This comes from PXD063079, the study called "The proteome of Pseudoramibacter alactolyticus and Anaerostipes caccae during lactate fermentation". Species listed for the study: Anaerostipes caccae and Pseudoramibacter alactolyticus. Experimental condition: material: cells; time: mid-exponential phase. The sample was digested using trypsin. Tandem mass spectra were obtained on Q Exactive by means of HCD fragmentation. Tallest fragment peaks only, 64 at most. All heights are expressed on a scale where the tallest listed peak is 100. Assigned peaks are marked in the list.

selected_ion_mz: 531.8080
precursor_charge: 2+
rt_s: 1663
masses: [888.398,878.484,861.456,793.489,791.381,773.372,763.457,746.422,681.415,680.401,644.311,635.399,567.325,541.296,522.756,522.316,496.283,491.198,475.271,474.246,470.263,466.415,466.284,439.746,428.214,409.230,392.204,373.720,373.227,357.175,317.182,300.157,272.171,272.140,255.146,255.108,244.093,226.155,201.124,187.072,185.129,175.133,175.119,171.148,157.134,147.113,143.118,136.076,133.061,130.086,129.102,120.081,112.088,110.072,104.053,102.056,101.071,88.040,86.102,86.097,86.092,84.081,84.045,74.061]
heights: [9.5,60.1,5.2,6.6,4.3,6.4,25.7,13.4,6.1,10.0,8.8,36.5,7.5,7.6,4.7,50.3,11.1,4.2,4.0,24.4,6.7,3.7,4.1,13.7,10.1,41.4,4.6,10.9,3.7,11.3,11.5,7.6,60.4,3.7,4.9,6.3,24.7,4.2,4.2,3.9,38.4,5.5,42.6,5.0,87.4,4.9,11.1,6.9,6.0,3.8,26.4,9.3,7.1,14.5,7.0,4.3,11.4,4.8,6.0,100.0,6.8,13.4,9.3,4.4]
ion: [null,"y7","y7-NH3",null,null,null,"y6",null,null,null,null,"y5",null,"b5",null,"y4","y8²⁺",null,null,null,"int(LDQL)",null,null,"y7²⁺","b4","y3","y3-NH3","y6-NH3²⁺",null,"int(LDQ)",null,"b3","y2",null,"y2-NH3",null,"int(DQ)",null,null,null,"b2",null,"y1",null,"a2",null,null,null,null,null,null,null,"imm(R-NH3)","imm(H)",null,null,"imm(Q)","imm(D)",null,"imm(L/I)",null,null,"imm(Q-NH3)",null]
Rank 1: ALDQLLHPR (prob. 99%)
Modified residues: none; Molecular formula: C47H79N15O13; Theoretical neutral mass: 1061.5982 Da; Mass error: +3.1 ppm; Intensity explained: 72%; Source protein: Pyruvate, phosphate dikinase (ppdK, B0MAG9); Precursor neutral mass: 1061.601 Da